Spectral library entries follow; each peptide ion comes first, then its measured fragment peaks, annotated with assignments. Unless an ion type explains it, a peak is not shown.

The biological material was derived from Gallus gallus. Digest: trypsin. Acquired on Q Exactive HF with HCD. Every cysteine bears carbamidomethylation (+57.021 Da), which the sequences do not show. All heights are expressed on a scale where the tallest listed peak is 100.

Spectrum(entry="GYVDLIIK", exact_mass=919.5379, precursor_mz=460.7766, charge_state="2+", msms=[
    (129.102, 17.0, "y1-H2O"),
    (130.086, 10.0, "y1-NH3"),
    (136.076, 95.3, "immonium Y"),
    (147.113, 20.3, "y1"),
    (148.118, 1.7, "y1 13C"),
    (193.097, 100.0, "a2"),
    (199.181, 6.6, "int(LI-CO)"),
    (201.124, 4.4, "int(DL-CO)"),
    (215.104, 2.6, "int(VD)"),
    (221.092, 13.5, "b2"),
    (227.176, 3.0, "int(LI)"),
    (229.119, 5.0, "int(DL)"),
    (242.186, 1.7, "y2-H2O"),
    (260.197, 12.5, "y2"),
    (328.187, 15.4, "int(VDL)"),
    (342.203, 4.4, "int(DLI)"),
    (373.283, 3.7, "y3"),
    (441.271, 4.5, "int(VDLI)"),
    (486.364, 4.5, "y4"),
    (601.393, 7.6, "y5"),
    (700.457, 9.3, "y6")
])
Est. probability: 99%

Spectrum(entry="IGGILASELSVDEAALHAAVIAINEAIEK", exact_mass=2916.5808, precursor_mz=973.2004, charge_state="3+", msms=[
    (129.102, 19.7, "y1-H2O"),
    (130.087, 7.5, "y1-NH3"),
    (143.118, 29.7, "a2"),
    (147.113, 18.3, "y1"),
    (157.134, 7.4, "int(LA-CO)"),
    (171.113, 19.2, "b2"),
    (185.129, 9.3, "int(LA)"),
    (199.180, 14.2, "int(IL-CO)"),
    (200.140, 21.0, "a3"),
    (201.123, 7.3, "int(LS)"),
    (227.176, 14.7, "int(IL)"),
    (228.134, 100.0, "b3"),
    (244.094, 9.6, "int(NE)"),
    (258.145, 14.7, "y2-H2O"),
    (276.160, 17.7, "y2"),
    (284.197, 10.8, "int(GIL)"),
    (299.172, 23.1, "int(AIN)"),
    (313.224, 98.9, "a4"),
    (315.130, 8.9, "int(NEA)"),
    (341.219, 71.6, "b4"),
    (389.240, 14.5, "y3"),
    (401.204, 8.0, "int(LASE)"),
    (412.257, 37.2, "int(IAIN)"),
    (426.311, 17.7, "a5"),
    (428.211, 8.4, "int(AINE)"),
    (454.306, 7.6, "b5"),
    (460.280, 13.0, "y4"),
    (589.320, 7.4, "y5"),
    (703.362, 20.5, "y6"),
    (816.449, 12.0, "y7"),
    (887.483, 20.8, "y8"),
    (1000.567, 20.1, "y9"),
    (1099.639, 14.4, "y10"),
    (1170.674, 23.2, "y11"),
    (1197.128, 7.3, "y23^2"),
    (1232.645, 9.8, "y24^2"),
    (1378.771, 31.3, "y13"),
    (1491.860, 10.7, "y14"),
    (1562.887, 6.7, "y15")
])
Est. probability: 99%

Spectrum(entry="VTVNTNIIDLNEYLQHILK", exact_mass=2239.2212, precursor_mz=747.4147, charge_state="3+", msms=[
    (129.102, 68.4, "y1-H2O"),
    (130.086, 21.4, "y1-NH3"),
    (136.076, 63.9, "immonium Y"),
    (147.113, 40.4, "y1"),
    (173.129, 95.3, "a2"),
    (183.113, 43.4, "b2-H2O"),
    (188.103, 10.8, "int(NT-CO)"),
    (198.087, 12.4, "int(NT-H2O)"),
    (199.181, 14.4, "int(II-CO)"),
    (200.140, 27.5, "int(NI-CO)"),
    (201.124, 70.8, "b2"),
    (214.119, 16.6, "int(VN)"),
    (216.098, 100.0, "int(NT)"),
    (227.176, 9.1, "int(II)"),
    (228.135, 20.7, "int(NI)"),
    (229.118, 14.3, "int(ID)"),
    (251.151, 11.1, "int(HI)"),
    (260.197, 15.4, "y2"),
    (282.181, 20.3, "b3-H2O"),
    (315.168, 9.8, "int(TVN)"),
    (329.183, 22.4, "int(TNI)"),
    (330.139, 11.4, "int(NTN)"),
    (443.225, 16.3, "int(NTNI)"),
    (510.342, 20.5, "y4"),
    (638.404, 15.2, "y5"),
    (751.487, 20.9, "y6"),
    (914.548, 22.6, "y7"),
    (1043.593, 16.8, "y8"),
    (1157.634, 29.2, "y9"),
    (1270.716, 15.9, "y10"),
    (1368.722, 10.1, "y11-NH3"),
    (1385.743, 40.4, "y11"),
    (1498.830, 28.5, "y12")
])
Est. probability: 99%

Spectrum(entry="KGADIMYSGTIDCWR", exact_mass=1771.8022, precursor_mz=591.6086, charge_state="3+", msms=[
    (120.081, 38.0, "b3-H2O^2"),
    (136.076, 100.0, "immonium Y"),
    (159.092, 16.0, "immonium W"),
    (175.119, 26.3, "y1"),
    (372.189, 7.4, "b4"),
    (485.275, 16.3, "b5"),
    (521.229, 23.8, "y3"),
    (616.314, 27.1, "b6"),
    (636.256, 47.2, "y4"),
    (749.338, 18.9, "y5"),
    (779.377, 9.0, "b7"),
    (850.387, 7.4, "y6"),
    (889.395, 6.1, "y7-H2O"),
    (907.404, 11.9, "y7"),
    (976.431, 10.9, "y8-H2O"),
    (994.440, 10.3, "y8")
])
Est. probability: 99%

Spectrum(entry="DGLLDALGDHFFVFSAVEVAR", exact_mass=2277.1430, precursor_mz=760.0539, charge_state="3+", msms=[
    (120.081, 100.0, "immonium F"),
    (143.118, 12.9, "int(GL-CO)"),
    (145.061, 6.9, "a2"),
    (159.076, 5.5, "int(SA)"),
    (171.113, 10.3, "int(GL)"),
    (173.056, 15.8, "b2"),
    (175.119, 23.9, "y1"),
    (199.181, 12.0, "int(LL-CO)"),
    (227.176, 6.9, "int(LL)"),
    (228.631, 5.3, "y4-H2O^2"),
    (229.121, 13.1, "y4-NH3^2"),
    (235.110, 6.0, "int(FS)"),
    (242.151, 5.5, "int(ALG)"),
    (246.157, 5.5, "y2"),
    (258.144, 23.0, "a3"),
    (285.132, 7.0, "int(HF)"),
    (286.140, 66.4, "b3"),
    (300.156, 11.1, "int(LDA)"),
    (310.114, 10.2, "int(GDH)"),
    (345.223, 11.8, "y3"),
    (399.225, 5.5, "b4"),
    (457.181, 6.0, "int(GDHF)"),
    (474.267, 20.8, "y4"),
    (573.338, 20.5, "y5"),
    (585.291, 5.2, "b6"),
    (644.376, 20.4, "y6"),
    (731.405, 35.5, "y7"),
    (878.474, 43.9, "y8"),
    (977.544, 24.2, "y9"),
    (1124.610, 30.6, "y10"),
    (1271.676, 25.0, "y11"),
    (1301.615, 5.0, "b12")
])
Est. probability: 99%